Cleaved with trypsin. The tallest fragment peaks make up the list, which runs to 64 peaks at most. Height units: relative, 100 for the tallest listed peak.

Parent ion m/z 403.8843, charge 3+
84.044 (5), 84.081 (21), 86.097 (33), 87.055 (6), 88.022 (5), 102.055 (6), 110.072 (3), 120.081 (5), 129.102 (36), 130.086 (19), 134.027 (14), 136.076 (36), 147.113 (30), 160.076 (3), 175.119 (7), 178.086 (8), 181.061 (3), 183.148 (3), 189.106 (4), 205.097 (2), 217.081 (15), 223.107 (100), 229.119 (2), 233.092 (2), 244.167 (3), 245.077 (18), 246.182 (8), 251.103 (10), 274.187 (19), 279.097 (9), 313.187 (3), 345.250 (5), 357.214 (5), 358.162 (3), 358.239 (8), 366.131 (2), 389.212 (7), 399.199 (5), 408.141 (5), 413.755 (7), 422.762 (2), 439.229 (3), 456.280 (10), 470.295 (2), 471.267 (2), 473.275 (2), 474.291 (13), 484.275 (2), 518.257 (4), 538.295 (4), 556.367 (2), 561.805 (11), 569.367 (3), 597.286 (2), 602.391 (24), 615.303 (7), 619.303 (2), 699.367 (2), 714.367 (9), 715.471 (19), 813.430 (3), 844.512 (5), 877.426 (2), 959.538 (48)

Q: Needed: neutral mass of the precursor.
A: First m/z − 1.00728, then × 3: 1208.631 Da.

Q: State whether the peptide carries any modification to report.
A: No modifications to list.

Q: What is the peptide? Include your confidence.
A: SYDEIKEVVK (very strong)

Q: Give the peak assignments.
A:
147.113,y1 +K
246.182,y2 +V
345.250,y3 +V
474.291,y4 +E
602.391,y5 +K
715.471,y6 +I
358.239,y6 2+
844.512,y7 +E
422.762,y7 2+
959.538,y8 +D
561.805,y9 2+ +Y
251.103,b2 +SY
366.131,b3 +D
129.102,y1-H2O
130.086,y1-NH3
456.280,y4-H2O
413.755,y7-H2O 2+
471.267,y8-H2O 2+
233.092,b2-H2O
223.107,a2
217.081,int(DE-CO)
229.119,int(EV)
245.077,int(DE)
279.097,int(YD)
357.214,int(KEV)
358.162,int(DEI)
408.141,int(YDE)
470.295,int(IKEV)
84.044,Imm-E-H2O
84.081,Imm-K-NH3
86.097,Imm-L/I
102.055,Imm-E
136.076,Imm-Y

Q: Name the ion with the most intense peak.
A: The ion observed at m/z 223.107 is a2. It represents the first 2 residues (SY), charge 1+, minus CO.

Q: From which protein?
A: Glyceraldehyde-3-phosphate dehydrogenase (GPD, Q8WZN0), residues 253 to 262.

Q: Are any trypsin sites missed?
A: 1 altogether: after K6.